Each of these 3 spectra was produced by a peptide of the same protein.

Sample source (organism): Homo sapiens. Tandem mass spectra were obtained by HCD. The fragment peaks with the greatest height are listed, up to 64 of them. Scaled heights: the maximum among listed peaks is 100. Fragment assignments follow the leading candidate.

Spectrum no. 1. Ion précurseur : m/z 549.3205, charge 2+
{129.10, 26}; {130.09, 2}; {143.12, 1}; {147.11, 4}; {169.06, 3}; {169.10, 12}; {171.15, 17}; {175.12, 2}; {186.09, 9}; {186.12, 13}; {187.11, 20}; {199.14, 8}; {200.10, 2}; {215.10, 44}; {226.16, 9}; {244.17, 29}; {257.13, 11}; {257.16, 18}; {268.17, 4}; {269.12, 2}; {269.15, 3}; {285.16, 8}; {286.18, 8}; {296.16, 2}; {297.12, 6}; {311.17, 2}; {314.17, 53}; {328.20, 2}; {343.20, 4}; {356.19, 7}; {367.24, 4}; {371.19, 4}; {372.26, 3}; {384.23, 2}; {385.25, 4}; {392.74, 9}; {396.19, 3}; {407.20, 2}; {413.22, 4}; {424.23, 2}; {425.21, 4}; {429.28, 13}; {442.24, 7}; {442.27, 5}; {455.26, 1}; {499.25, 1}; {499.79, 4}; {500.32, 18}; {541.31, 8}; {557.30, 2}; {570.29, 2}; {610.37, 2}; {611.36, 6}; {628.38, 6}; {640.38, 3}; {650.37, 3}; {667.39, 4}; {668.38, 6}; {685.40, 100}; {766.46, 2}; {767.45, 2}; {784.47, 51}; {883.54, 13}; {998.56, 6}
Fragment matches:
y1-H2O 129.10
y1-NH3 130.09
y1 147.11
int(VV-CO) 171.15
int(GQ) 186.09
int(GK) 186.12
a2 187.11
int(VV) 199.14
int(QA) 200.10
b2 215.10
y2-H2O 226.16
y2 244.17
int(GQA) 257.13
int(AGK) 257.16
int(VGQ) 285.16
a3 286.18
b3-H2O 296.16
b3 314.17
y7^2 343.20
int(VGQA) 356.19
int(DVVG) 371.19
y3 372.26
y8-NH3^2 384.23
y8^2 392.74
y4 429.28
y9^2 442.27
y10^2 499.79
y5 500.32
y6-NH3 611.36
y6 628.38
y7-NH3 668.38
y7 685.40
y8-NH3 767.45
y8 784.47
y9 883.54
y10 998.56
Peptide call: VDVVGQAGKPK (0.99)

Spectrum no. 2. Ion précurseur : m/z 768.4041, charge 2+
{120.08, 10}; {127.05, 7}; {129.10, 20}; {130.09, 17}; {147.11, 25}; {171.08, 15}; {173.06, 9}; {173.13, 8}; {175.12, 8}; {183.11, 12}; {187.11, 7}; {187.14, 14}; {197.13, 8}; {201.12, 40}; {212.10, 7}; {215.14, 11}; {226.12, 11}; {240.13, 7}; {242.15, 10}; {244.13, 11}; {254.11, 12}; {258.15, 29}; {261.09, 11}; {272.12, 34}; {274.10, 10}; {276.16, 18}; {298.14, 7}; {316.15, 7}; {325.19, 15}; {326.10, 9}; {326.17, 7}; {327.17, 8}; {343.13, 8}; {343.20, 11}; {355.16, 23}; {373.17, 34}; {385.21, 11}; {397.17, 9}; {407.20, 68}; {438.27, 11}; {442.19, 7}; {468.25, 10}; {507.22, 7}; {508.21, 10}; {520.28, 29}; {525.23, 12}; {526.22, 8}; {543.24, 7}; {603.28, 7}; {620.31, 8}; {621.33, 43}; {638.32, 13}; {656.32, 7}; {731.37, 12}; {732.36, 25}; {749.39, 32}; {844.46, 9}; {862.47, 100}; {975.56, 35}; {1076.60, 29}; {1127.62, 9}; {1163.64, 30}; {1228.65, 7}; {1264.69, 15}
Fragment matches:
y1-H2O 129.10
y1-NH3 130.09
y1 147.11
b2 173.06
int(VT-CO) 173.13
int(VT-H2O) 183.11
int(TI-CO) 187.14
int(TI-H2O) 197.13
int(VT) 201.12
int(TI) 215.14
int(LQ) 242.15
a3 244.13
b3-H2O 254.11
y2-H2O 258.15
int(ME) 261.09
b3 272.12
y2 276.16
int(DVT-H2O) 298.14
int(DVT) 316.15
int(LQT-H2O) 325.19
int(LQT) 343.20
b4-H2O 355.16
b4 373.17
y3 407.20
b5-H2O 442.19
y4 520.28
b6-H2O 543.24
y5 621.33
b7-H2O 656.32
y6-H2O 731.37
y6-NH3 732.36
y6 749.39
y7-H2O 844.46
y7 862.47
y8 975.56
y9 1076.60
y10 1163.64
y11 1264.69
Peptide call: GDVTSTILQTIMEK (0.99)

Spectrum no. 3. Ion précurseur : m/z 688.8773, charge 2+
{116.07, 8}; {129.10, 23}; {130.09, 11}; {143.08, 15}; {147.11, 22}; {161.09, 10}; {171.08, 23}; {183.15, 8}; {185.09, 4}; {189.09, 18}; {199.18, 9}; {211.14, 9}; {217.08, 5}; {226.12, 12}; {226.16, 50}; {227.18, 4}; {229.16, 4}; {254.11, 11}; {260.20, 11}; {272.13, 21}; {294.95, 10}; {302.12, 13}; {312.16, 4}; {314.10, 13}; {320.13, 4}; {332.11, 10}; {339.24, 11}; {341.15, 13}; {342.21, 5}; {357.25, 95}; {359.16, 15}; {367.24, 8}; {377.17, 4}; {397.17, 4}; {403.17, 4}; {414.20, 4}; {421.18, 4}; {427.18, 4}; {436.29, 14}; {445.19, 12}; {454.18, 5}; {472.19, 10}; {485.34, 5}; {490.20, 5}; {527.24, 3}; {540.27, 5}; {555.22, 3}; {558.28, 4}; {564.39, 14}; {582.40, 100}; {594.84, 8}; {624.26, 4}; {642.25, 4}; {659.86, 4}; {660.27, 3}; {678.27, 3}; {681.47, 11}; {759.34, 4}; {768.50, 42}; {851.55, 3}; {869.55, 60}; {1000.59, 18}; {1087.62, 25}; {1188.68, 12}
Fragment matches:
y1-H2O 129.10
y1-NH3 130.09
y1 147.11
a2 161.09
b2-H2O 171.08
int(PL-CO) 183.15
b2 189.09
int(PL) 211.14
int(PK) 226.16
y2 260.20
b3-H2O 272.13
int(TSM-H2O) 302.12
int(TSM) 320.13
y3-H2O 339.24
y3 357.25
b4-H2O 359.16
b4 377.17
int(TTSM) 421.18
int(PKPL) 436.29
y4 485.34
b5-H2O 490.20
y5 582.40
y11^2 594.84
y6 681.47
y7 768.50
y8-H2O 851.55
y8 869.55
y9 1000.59
y10 1087.62
y11 1188.68
Peptide call: STTSMTSVPKPLK (0.99)

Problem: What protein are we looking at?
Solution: 26S proteasome non-ATPase regulatory subunit 2 (PSMD2, Q13200).

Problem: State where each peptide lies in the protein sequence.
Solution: STTSMTSVPKPLK (85-97), GDVTSTILQTIMEK (532-545), VDVVGQAGKPK (850-860).

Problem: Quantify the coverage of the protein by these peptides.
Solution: They cover 4% of the protein, 38 of its 908 residues.